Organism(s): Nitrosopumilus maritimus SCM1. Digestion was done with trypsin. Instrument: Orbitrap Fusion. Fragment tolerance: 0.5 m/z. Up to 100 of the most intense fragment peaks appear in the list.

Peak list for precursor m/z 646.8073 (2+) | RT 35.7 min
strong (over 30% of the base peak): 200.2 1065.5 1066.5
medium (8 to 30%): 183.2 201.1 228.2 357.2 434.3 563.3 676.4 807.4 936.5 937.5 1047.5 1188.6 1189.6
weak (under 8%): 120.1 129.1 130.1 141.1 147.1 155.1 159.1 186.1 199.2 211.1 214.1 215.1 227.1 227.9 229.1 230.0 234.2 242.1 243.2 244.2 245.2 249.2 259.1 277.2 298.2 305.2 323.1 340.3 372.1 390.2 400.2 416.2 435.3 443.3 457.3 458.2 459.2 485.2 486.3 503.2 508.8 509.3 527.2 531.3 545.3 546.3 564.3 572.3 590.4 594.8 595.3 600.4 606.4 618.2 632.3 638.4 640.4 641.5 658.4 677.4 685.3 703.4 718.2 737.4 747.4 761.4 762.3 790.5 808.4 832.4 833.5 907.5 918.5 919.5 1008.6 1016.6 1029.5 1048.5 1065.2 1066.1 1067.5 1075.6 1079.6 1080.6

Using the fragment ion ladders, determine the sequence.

The precursor ion (m/z 646.8073, charge 2+) has a neutral mass of 1291.600 Da.

y ions in order from the C-terminus, measured from water plus a proton (19.018):
y1 147.1: +128.1 = K/Q
y2 234.2: +87.1 = S
y3 305.2: +71.0 = A
y4 434.3: +129.1 = E
y5 563.3: +129.0 = E
y6 676.4: +113.1 = L/I
y7 807.4: +131.0 = M
y8 936.5: +129.1 = E
y9 1065.5: +129.0 = E
What remains between the final y ion and the whole peptide (MH+)? 227.1 = a gap that could be A + R, or K/Q + V, or L/I + N

Start at 1.007 (a proton) and follow the b series from the N-terminus:
b2 228.2: +227.2 = a gap that could be A + R, or K/Q + V, or L/I + N
b3 357.2: +129.0 = E
b4 486.3: +129.1 = E

So far the sequence reads [gap 227.2]EEMLEEAS(K/Q), with masses in place of the unread parts. Mass does not tell L from I, so L stands for either.

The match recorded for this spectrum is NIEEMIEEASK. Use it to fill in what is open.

227.2: NI, 227.127 by calculation
Its calculated mass is 1291.597 Da, and the precursor gives 1291.600.

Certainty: 0.99
Ion assignments:
| m/z | ion |
|---|---|
| 129.1 | y1-H2O |
| 147.1 | y1 |
| 200.2 | a2 |
| 211.1 | b2-NH3 |
| 228.2 | b2 |
| 234.2 | y2 |
| 305.2 | y3 |
| 340.3 | b3-NH3 |
| 357.2 | b3 |
| 434.3 | y4 |
| 435.3 | y4 M+1 |
| 486.3 | b4 |
| 545.3 | y5-H2O |
| 563.3 | y5 |
| 564.3 | y5 M+1 |
| 676.4 | y6 |
| 677.4 | y6 M+1 |
| 790.5 | y7-NH3 |
| 807.4 | y7 |
| 808.4 | y7 M+1 |
| 918.5 | y8-H2O |
| 936.5 | y8 |
| 937.5 | y8 M+1 |
| 1047.5 | y9-H2O |
| 1065.5 | y9 |